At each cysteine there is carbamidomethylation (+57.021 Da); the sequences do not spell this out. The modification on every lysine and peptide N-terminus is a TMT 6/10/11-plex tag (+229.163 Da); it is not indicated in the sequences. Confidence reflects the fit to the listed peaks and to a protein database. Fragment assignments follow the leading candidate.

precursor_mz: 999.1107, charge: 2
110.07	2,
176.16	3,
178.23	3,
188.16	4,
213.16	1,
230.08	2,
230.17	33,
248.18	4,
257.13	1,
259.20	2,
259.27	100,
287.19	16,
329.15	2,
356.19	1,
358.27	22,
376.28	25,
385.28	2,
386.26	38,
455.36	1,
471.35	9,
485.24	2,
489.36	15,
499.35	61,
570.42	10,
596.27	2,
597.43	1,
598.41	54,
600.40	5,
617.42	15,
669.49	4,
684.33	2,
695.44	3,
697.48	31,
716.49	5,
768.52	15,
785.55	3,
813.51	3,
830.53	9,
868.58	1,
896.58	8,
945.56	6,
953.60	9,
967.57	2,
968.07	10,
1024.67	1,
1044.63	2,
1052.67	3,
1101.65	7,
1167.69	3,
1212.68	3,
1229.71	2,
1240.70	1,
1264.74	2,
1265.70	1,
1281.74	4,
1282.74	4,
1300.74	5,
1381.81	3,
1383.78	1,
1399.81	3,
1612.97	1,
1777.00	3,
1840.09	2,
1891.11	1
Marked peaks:
mz,ion
376.28,y1 +K
489.36,y2 +I
617.42,y3 +Q
716.49,y4 +V
830.53,y5 +N
945.56,y6 +D
1044.63,y7 +V
1101.65,y8 +G
1229.71,y9 +Q
1300.74,y10 +A
1399.81,y11 +V
287.19,b1 +G
386.26,b2 +V
499.35,b3 +L
598.41,b4 +V
697.48,b5 +V
768.52,b6 +A
896.58,b7 +Q
953.60,b8 +G
1052.67,b9 +V
1167.69,b10 +D
1281.74,b11 +N
600.40,y3-NH3
813.51,y5-NH3
1212.68,y9-NH3
1282.74,y10-H2O
1381.81,y11-H2O
259.20,a1
358.27,a2
471.35,a3
570.42,a4
669.49,a5
868.58,a7
1024.67,a9
213.16,int(VL)
230.08,int(DN)
257.13,int(AQG)
329.15,int(VDN)
356.19,int(VAQG)
230.17,whole tag
Putative peptide: GVLVVAQGVDNVQIK (confidence 0.99)
Mods: only the fixed ones | Calculated mass: 1996.2087 Da | Mass error: -0.9 ppm | Protein match: Stage III sporulation protein AG (spoIIIAG, P49784) | Residues: 186-200 | Organism: Bacillus subtilis | Order taken from the database: none

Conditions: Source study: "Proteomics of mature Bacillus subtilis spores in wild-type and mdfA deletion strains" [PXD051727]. This one is from Bacillus subtilis PY79. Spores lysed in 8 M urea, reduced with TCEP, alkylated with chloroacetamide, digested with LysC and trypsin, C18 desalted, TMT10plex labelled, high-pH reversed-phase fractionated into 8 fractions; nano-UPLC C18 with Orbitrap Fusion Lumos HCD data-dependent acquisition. The sample: strain: PY79; material: mature spores; extract: high pH reversed-phase peptide fraction; fraction: 6. The peptides come from proteins digested with trypsin.